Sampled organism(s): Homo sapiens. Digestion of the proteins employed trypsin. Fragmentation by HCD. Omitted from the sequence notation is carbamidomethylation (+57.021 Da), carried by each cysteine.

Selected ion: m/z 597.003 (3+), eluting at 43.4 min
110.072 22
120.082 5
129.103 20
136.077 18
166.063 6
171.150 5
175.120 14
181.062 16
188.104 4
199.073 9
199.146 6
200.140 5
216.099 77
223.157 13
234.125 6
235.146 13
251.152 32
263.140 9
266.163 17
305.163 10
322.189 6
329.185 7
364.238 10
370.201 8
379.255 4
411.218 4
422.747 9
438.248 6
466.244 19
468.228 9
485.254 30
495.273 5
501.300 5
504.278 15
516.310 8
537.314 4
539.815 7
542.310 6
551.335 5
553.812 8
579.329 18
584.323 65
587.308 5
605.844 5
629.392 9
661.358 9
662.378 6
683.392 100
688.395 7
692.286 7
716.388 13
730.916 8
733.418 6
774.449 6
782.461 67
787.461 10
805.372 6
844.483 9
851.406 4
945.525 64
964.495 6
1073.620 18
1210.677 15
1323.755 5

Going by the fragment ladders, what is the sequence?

Precursor (3+) at m/z 597.003: neutral mass 1787.987 Da.

From the C-terminus, the y series, with water plus one proton (19.018) as its origin:
y1 175.120: +156.102 = R
y2 322.189: +147.069 = F
y3 485.254: +163.065 = Y
y4 584.323: +99.069 = V
y5 683.392: +99.069 = V
y6 782.461: +99.069 = V
y7 945.525: +163.064 = Y
y8 1073.620: +128.095 = K
y9 1210.677: +137.057 = H
y10 1323.755: +113.078 = L/I
MH+ minus the last y ion: 465.24 = an unassigned stretch

b-ion ladder, read starting at the N-terminus, from a single proton (1.007):
b2 216.099: +215.092 = possibly N + T, or Q + S (order not shown)
b3 329.185: +113.086 = L/I
b4 466.244: +137.059 = H
b5 579.329: +113.085 = L/I
b6 716.388: +137.059 = H
b7 844.483: +128.095 = K

Together the steps give <215.092>LHLHKYVVVYFR, with each open stretch written as its mass. Any L could be I.

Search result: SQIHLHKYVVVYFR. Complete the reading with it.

215.092 Da is SQ, whose residues add up to 215.091.
Whole peptide: calculated 1787.984 Da, measured 1787.987.

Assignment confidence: 99%
Identified fragments: 110.072 -> imm. H, 120.082 -> imm. F, 136.077 -> imm. Y, 171.150 -> internal VV-CO, 175.120 -> y1, 188.104 -> a2, 199.073 -> b2-NH3, 199.146 -> internal VV, 216.099 -> b2, 223.157 -> internal IH-CO, 235.146 -> internal YV-CO, 251.152 -> internal IH, 263.140 -> internal YV, 266.163 -> internal HK, 305.163 -> y2-NH3, 322.189 -> y2, 329.185 -> b3, 364.238 -> internal IHL, 422.747 -> b7^2, 438.248 -> a4, 466.244 -> b4, 468.228 -> y3-NH3, 485.254 -> y3, 495.273 -> b8-H2O^2, 501.300 -> internal IHLH, 504.278 -> b8^2, 516.310 -> internal HLHK, 537.314 -> y8^2, 542.310 -> internal LHKY, 551.335 -> a5, 553.812 -> b9^2, 579.329 -> b5, 584.323 -> y4, 605.844 -> y9^2, 683.392 -> y5, 688.395 -> a6, 716.388 -> b6, 730.916 -> y11^2, 782.461 -> y6, 787.461 -> y12^2, 844.483 -> b7, 945.525 -> y7, 1073.620 -> y8, 1210.677 -> y9, 1323.755 -> y10